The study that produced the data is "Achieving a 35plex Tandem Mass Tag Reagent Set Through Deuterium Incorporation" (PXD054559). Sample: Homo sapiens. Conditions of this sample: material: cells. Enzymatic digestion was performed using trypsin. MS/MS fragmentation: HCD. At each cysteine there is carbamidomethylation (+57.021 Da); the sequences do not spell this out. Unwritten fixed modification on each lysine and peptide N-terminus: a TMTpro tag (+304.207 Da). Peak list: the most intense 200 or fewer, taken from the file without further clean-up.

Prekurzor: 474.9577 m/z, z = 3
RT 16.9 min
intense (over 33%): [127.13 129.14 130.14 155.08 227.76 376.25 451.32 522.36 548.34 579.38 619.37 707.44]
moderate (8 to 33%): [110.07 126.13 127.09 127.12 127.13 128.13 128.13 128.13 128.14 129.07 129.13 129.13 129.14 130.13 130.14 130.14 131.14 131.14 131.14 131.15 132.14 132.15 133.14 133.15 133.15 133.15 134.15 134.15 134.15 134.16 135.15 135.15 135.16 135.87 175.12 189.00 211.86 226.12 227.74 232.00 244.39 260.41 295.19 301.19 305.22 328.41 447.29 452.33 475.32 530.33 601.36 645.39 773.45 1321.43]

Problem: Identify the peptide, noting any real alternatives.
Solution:
- AATAPGAGAK (99%)

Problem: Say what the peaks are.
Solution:
tag reporter 126.13
PG-CO internal 127.09
tag reporter 127.12
tag reporter 127.13
tag reporter 127.13
tag reporter 128.13
tag reporter 128.13
tag reporter 128.13
tag reporter 128.14
GA internal 129.07
tag reporter 129.13
tag reporter 129.13
tag reporter 129.14
tag reporter 129.14
tag reporter 130.13
tag reporter 130.14
tag reporter 130.14
tag reporter 130.14
tag reporter 131.14
tag reporter 131.14
tag reporter 131.14
tag reporter 131.15
tag reporter 132.14
tag reporter 132.15
tag reporter 133.14
tag reporter 133.15
tag reporter 133.15
tag reporter 133.15
tag reporter 134.15
tag reporter 134.15
tag reporter 134.15
tag reporter 134.16
tag reporter 135.15
tag reporter 135.15
tag reporter 135.16
PG internal 155.08
APG internal 226.12
intact tag 305.22
b1 376.25
b2 447.29
y1 451.32
y1 M+1 452.33
y2 522.36
b3-H2O 530.33
b3 548.34
y3 579.38
b4-H2O 601.36
b4 619.37
y5 707.44
b6 773.45